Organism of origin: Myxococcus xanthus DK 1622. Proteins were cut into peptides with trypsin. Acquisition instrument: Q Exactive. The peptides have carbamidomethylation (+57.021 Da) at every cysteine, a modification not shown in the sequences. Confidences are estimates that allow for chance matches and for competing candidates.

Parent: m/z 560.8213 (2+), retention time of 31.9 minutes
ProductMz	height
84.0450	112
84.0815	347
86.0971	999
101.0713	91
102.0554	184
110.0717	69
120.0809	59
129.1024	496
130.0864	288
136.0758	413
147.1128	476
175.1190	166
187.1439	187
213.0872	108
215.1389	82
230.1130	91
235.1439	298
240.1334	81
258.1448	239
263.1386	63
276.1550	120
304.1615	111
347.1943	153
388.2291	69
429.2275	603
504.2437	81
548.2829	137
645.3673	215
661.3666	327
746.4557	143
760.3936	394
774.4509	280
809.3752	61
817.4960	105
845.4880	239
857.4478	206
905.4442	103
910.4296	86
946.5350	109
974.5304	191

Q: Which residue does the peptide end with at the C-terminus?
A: The residue is lysine (K).

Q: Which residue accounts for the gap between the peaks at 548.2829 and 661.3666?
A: The residue matching the gap of 113.0837 is leucine or isoleucine (L/I), residue mass 113.0841.

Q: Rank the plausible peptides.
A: RVYELIAEK
Conf.: 0.99

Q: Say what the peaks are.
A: y1 (147.1128) | y2 (276.1550) | y3 (347.1943) | b4 (548.2829) | b5 (661.3666) | b6 (774.4509) | b7 (845.4880) | b8 (974.5304) | y1-H2O (129.1024) | y1-NH3 (130.0864) | y2-H2O (258.1448) | a6 (746.4557) | a7 (817.4960) | a8 (946.5350) | internal VY-CO (235.1439) | internal VY (263.1386) | immonium E-H2O (84.0450) | immonium K-NH3 (84.0815) | immonium L/I (86.0971) | immonium E (102.0554) | immonium Y (136.0758)

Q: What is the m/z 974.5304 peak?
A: m/z 974.5304: b8, the first 8 residues (RVYELIAE), charge 1+.